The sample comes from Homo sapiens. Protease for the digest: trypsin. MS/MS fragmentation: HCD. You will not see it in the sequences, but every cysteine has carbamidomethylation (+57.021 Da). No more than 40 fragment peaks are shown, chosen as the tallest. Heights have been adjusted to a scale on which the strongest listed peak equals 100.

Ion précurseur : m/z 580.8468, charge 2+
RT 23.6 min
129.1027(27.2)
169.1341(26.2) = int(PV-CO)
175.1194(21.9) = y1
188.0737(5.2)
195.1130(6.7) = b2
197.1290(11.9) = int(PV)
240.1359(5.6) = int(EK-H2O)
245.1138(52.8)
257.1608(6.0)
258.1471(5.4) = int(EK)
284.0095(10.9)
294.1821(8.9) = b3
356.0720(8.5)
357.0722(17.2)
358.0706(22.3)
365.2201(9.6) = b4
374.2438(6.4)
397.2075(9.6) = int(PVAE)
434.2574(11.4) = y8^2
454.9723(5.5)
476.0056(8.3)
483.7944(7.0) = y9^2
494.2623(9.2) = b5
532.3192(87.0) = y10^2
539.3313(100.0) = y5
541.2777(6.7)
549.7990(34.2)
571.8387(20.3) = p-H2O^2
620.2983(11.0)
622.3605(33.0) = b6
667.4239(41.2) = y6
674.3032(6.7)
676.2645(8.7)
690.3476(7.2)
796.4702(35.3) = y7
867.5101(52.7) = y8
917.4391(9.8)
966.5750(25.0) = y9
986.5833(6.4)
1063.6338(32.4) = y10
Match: PPVAEKPPVAR
Confidence in the match: 0.99
Error: +6.6 ppm
Matched intensity: 68%
Source protein: NHS-like protein 2 (NHSL2, Q5HYW2)
Residues: 869-879